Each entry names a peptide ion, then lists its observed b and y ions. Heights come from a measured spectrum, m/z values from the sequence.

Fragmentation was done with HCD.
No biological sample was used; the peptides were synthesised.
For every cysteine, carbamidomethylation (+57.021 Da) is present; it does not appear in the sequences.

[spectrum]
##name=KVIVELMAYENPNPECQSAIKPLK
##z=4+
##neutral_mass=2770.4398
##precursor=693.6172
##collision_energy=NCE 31
│ M/Z │ relative abundance │ Annotation │
│ 147.113 │ 12 │ y1 │
│ 260.197 │ 5 │ y2 │
│ 341.255 │ 4 │ b3 │
│ 357.250 │ 29 │ y3 │
│ 424.232 │ 3 │ y11+++ │
│ 440.323 │ 3 │ b4 │
│ 485.345 │ 10 │ y4 │
│ 494.598 │ 14 │ y13+++ │
│ 522.797 │ 3 │ y9++ │
│ 569.366 │ 9 │ b5 │
│ 587.318 │ 4 │ y10++ │
│ 598.429 │ 4 │ y5 │
│ 635.845 │ 65 │ y11++ │
│ 669.466 │ 5 │ y6 │
│ 682.450 │ 28 │ b6 │
│ 694.368 │ 100 │ b12++ │
│ 741.393 │ 57 │ y13++ │
│ 756.498 │ 5 │ y7 │
│ 798.414 │ 21 │ y14++ │
│ 813.490 │ 18 │ b7 │
│ 862.935 │ 12 │ y15++ │
│ 884.527 │ 40 │ b8 │
│ 944.467 │ 9 │ y16++ │
│ 979.986 │ 6 │ y17++ │
│ 1044.587 │ 6 │ y9 │
│ 1047.591 │ 10 │ b9 │
│ 1176.633 │ 8 │ b10 │
│ 1270.682 │ 11 │ y11 │

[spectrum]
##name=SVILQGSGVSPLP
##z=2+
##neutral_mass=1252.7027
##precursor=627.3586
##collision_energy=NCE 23
│ M/Z │ relative abundance │ Annotation │
│ 116.071 │ 100 │ y1 │
│ 187.108 │ 7 │ b2 │
│ 229.155 │ 8 │ y2 │
│ 300.192 │ 19 │ b3 │
│ 326.207 │ 19 │ y3 │
│ 413.239 │ 12 │ y4 │
│ 713.383 │ 15 │ y8 │
│ 742.409 │ 6 │ b8 │
│ 841.478 │ 24 │ b9 │
│ 928.510 │ 23 │ b10 │
│ 954.525 │ 9 │ y10 │
│ 1138.647 │ 48 │ b12 │

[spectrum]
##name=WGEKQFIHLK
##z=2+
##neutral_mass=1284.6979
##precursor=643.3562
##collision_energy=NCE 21
│ M/Z │ relative abundance │ Annotation │
│ 147.113 │ 24 │ y1 │
│ 244.108 │ 14 │ b2 │
│ 260.197 │ 45 │ y2 │
│ 373.151 │ 19 │ b3 │
│ 397.256 │ 26 │ y3 │
│ 501.246 │ 11 │ b4 │
│ 510.340 │ 7 │ y4 │
│ 513.761 │ 46 │ b8++ │
│ 550.317 │ 32 │ y9++ │
│ 570.303 │ 100 │ b9++ │
│ 629.304 │ 22 │ b5 │
│ 657.408 │ 16 │ y5 │
│ 785.467 │ 27 │ y6 │
│ 889.457 │ 26 │ b7 │
│ 913.562 │ 13 │ y7 │
│ 1026.516 │ 33 │ b8 │
│ 1099.626 │ 9 │ y9 │
│ 1139.600 │ 14 │ b9 │

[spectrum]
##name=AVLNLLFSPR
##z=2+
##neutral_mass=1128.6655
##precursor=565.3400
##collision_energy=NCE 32
│ M/Z │ relative abundance │ Annotation │
│ 171.113 │ 67 │ b2 │
│ 175.119 │ 19 │ y1 │
│ 272.172 │ 24 │ y2 │
│ 284.197 │ 19 │ b3 │
│ 359.204 │ 22 │ y3 │
│ 398.240 │ 16 │ b4 │
│ 506.272 │ 73 │ y4 │
│ 511.324 │ 10 │ b5 │
│ 619.356 │ 100 │ y5 │
│ 732.440 │ 74 │ y6 │
│ 846.483 │ 99 │ y7 │
│ 959.567 │ 61 │ y8 │

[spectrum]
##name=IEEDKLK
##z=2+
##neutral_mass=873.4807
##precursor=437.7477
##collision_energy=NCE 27
│ M/Z │ relative abundance │ Annotation │
│ 147.113 │ 43 │ y1 │
│ 243.134 │ 34 │ b2 │
│ 260.197 │ 3 │ y2 │
│ 388.292 │ 6 │ y3 │
│ 503.319 │ 11 │ y4 │
│ 615.298 │ 10 │ b5 │
│ 632.361 │ 71 │ y5 │
│ 728.383 │ 4 │ b6 │
│ 761.404 │ 100 │ y6 │

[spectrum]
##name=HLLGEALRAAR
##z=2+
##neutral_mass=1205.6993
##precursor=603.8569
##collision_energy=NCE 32
│ M/Z │ relative abundance │ Annotation │
│ 175.119 │ 40 │ y1 │
│ 246.156 │ 2 │ y2 │
│ 251.150 │ 100 │ b2 │
│ 317.193 │ 10 │ y3 │
│ 329.211 │ 2 │ y6++ │
│ 364.234 │ 10 │ b3 │
│ 422.243 │ 3 │ y8++ │
│ 478.785 │ 17 │ y9++ │
│ 535.327 │ 21 │ y10++ │
│ 550.298 │ 11 │ b5 │
│ 621.336 │ 4 │ b6 │
│ 657.415 │ 11 │ y6 │
│ 786.458 │ 2 │ y7 │
│ 843.480 │ 21 │ y8 │
│ 890.521 │ 4 │ b8 │
│ 956.564 │ 48 │ y9 │
│ 961.558 │ 2 │ b9 │
│ 1032.595 │ 21 │ b10 │
│ 1069.648 │ 12 │ y10 │

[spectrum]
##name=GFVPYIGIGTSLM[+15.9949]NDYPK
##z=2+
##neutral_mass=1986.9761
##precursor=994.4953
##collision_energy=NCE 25
│ M/Z │ relative abundance │ Annotation │
│ 147.113 │ 1 │ y1 │
│ 205.097 │ 13 │ b2 │
│ 244.166 │ 10 │ y2 │
│ 304.166 │ 8 │ b3 │
│ 401.218 │ 2 │ b4 │
│ 407.229 │ 5 │ y3 │
│ 522.256 │ 1 │ y4 │
│ 564.282 │ 4 │ b5 │
│ 571.263 │ 1 │ y10++ │
│ 627.805 │ 1 │ y11++ │
│ 636.299 │ 2 │ y5 │
│ 656.316 │ 1 │ y12++ │
│ 677.366 │ 14 │ b6 │
│ 712.858 │ 5 │ y13++ │
│ 734.387 │ 4 │ b7 │
│ 783.334 │ 3 │ y6 │
│ 794.390 │ 1 │ y14++ │
│ 842.916 │ 100 │ y15++ │
│ 847.471 │ 7 │ b8 │
│ 892.450 │ 9 │ y16++ │
│ 896.418 │ 3 │ y7 │
│ 904.493 │ 1 │ b9 │
│ 983.450 │ 5 │ y8 │
│ 1005.540 │ 1 │ b10 │
│ 1084.498 │ 5 │ y9 │
│ 1092.572 │ 1 │ b11 │
│ 1141.519 │ 27 │ y10 │
│ 1205.656 │ 1 │ b12 │
│ 1254.604 │ 6 │ y11 │
│ 1311.625 │ 32 │ y12 │
│ 1352.692 │ 1 │ b13 │
│ 1424.709 │ 7 │ y13 │
│ 1581.762 │ 1 │ b15 │
│ 1587.772 │ 2 │ y14 │
│ 1684.825 │ 11 │ y15 │
│ 1744.825 │ 1 │ b16 │
│ 1783.894 │ 1 │ y16 │

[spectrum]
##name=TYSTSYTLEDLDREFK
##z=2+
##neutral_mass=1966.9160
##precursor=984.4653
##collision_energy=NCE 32
│ M/Z │ relative abundance │ Annotation │
│ 147.113 │ 15 │ y1 │
│ 265.118 │ 72 │ b2 │
│ 294.181 │ 28 │ y2 │
│ 352.150 │ 30 │ b3 │
│ 423.224 │ 3 │ y3 │
│ 453.198 │ 6 │ b4 │
│ 540.230 │ 8 │ b5 │
│ 579.325 │ 53 │ y4 │
│ 582.798 │ 3 │ y9++ │
│ 633.322 │ 9 │ y10++ │
│ 694.352 │ 17 │ y5 │
│ 703.293 │ 3 │ b6 │
│ 714.854 │ 14 │ y11++ │
│ 758.370 │ 21 │ y12++ │
│ 804.341 │ 2 │ b7 │
│ 807.436 │ 50 │ y6 │
│ 808.894 │ 29 │ y13++ │
│ 837.878 │ 2 │ b14++ │
│ 852.410 │ 62 │ y14++ │
│ 917.425 │ 2 │ b8 │
│ 922.463 │ 48 │ y7 │
│ 933.941 │ 13 │ y15++ │
│ 1051.505 │ 61 │ y8 │
│ 1161.495 │ 2 │ b10 │
│ 1164.589 │ 62 │ y9 │
│ 1265.637 │ 100 │ y10 │
│ 1428.701 │ 54 │ y11 │
│ 1515.733 │ 48 │ y12 │
│ 1545.707 │ 2 │ b13 │
│ 1616.780 │ 21 │ y13 │
│ 1674.749 │ 10 │ b14 │
│ 1703.812 │ 37 │ y14 │
│ 1821.818 │ 5 │ b15 │